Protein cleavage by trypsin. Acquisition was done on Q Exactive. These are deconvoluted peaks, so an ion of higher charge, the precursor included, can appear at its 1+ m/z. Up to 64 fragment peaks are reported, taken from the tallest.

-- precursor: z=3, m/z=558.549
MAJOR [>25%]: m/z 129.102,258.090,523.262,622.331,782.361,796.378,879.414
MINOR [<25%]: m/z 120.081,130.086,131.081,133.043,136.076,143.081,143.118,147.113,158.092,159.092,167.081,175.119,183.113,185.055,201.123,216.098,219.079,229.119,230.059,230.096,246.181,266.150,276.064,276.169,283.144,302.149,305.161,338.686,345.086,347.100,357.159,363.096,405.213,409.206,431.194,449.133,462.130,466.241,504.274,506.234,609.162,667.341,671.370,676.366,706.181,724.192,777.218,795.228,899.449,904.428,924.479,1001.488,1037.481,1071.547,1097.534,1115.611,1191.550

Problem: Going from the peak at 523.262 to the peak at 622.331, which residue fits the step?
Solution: Between the peaks lies a gap of 99.069, matching valine (V), for which the residue mass is 99.068.

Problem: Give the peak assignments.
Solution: y1 at 175.119, y4 at 466.241, y5 at 523.262, y6 at 622.331, y7 at 782.361, y8 at 879.414, b2 at 276.064, b3 at 363.096, b5 at 609.162, b6 at 724.192, b7 at 795.228, y1-17 at 158.092, y2-17 at 305.161, y5-17 at 506.234, b3-18 at 345.086, b6-18 at 706.181, b7-18 at 777.218, a1 at 133.043, int. SM at 219.079, int. PC(cam)-28 at 230.096, int. PC(cam) at 258.090, int. PC(cam)V at 357.159, int. DSMD at 449.133, immonium F at 120.081

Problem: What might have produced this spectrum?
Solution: C(cam)DSMDDAPC(cam)VGGSFR
Assignment confidence: confident
Runners-up: none close

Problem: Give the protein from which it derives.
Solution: Lysozyme (NEMVEDRAFT_v1g242983, A7S5E7), residues 149 to 163.

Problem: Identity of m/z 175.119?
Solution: The peak at m/z 175.119 is y1: the last residue (R), charge 1+.